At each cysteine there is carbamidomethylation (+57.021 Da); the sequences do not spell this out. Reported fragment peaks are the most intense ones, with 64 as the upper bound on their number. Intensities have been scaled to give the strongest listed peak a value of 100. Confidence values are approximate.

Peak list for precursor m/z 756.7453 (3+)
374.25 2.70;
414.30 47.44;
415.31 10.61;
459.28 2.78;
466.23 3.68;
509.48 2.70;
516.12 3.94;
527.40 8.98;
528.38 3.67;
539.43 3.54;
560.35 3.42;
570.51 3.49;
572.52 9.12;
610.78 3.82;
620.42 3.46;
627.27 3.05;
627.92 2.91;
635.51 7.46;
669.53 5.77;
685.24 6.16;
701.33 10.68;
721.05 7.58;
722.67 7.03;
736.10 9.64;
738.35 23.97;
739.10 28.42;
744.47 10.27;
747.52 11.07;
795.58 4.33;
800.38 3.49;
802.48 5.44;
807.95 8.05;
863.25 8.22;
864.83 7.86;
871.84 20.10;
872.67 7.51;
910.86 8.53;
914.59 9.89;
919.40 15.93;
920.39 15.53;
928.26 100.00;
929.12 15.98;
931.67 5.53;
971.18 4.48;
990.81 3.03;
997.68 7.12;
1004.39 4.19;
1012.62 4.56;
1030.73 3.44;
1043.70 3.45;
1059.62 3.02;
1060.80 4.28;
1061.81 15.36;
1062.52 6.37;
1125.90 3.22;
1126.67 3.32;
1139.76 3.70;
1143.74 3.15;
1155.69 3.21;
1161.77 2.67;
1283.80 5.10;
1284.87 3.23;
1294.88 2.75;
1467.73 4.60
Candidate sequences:
- ASDGKPFVEVLQENNIIPGIK (99%)
Theoretical neutral mass: 2267.2161 Da
Error: -0.9 ppm
Precursor neutral mass: 2267.214 Da
Stretches of unproven order: A1-K5, P6-V8, N14-I16, P18-I20
Peak assignments:
374.25 2.70 none;
414.30 47.44 y4;
415.31 10.61 y4 iso1;
459.28 2.78 b5;
466.23 3.68 b9++;
509.48 2.70 none;
516.12 3.94 none;
527.40 8.98 y5;
528.38 3.67 y5 iso1;
539.43 3.54 none;
560.35 3.42 none;
570.51 3.49 none;
572.52 9.12 b11++;
610.78 3.82 none;
620.42 3.46 none;
627.27 3.05 none;
627.92 2.91 none;
635.51 7.46 none;
669.53 5.77 y12++;
685.24 6.16 none;
701.33 10.68 b13++;
721.05 7.58 none;
722.67 7.03 none;
736.10 9.64 none;
738.35 23.97 none;
739.10 28.42 none;
744.47 10.27 none;
747.52 11.07 none;
795.58 4.33 none;
800.38 3.49 none;
802.48 5.44 b8;
807.95 8.05 none;
863.25 8.22 none;
864.83 7.86 none;
871.84 20.10 b16++;
872.67 7.51 none;
910.86 8.53 none;
914.59 9.89 b9-NH3;
919.40 15.93 b17-H2O++ or b17-NH3++;
920.39 15.53 none;
928.26 100.00 b17++;
929.12 15.98 none;
931.67 5.53 b9;
971.18 4.48 none;
990.81 3.03 none;
997.68 7.12 y9;
1004.39 4.19 none;
1012.62 4.56 b10-H2O;
1030.73 3.44 b10;
1043.70 3.45 none;
1059.62 3.02 none;
1060.80 4.28 none;
1061.81 15.36 b20++;
1062.52 6.37 none;
1125.90 3.22 none;
1126.67 3.32 none;
1139.76 3.70 none;
1143.74 3.15 b11;
1155.69 3.21 none;
1161.77 2.67 none;
1283.80 5.10 none;
1284.87 3.23 none;
1294.88 2.75 none;
1467.73 4.60 none

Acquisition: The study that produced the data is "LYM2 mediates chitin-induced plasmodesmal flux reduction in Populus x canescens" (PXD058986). The origin of the sample is Populus tremula x Populus alba. Recorded for this sample: strain: INRA 717-1B4; material: leaf; extract: chitin bead affinity pull-down, SDS-PAGE gel slice in-gel tryptic digest. Protein digestion was performed with trypsin. Instrument = LTQ Orbitrap Velos. The fragment scans are low resolution (about ±0.5 m/z).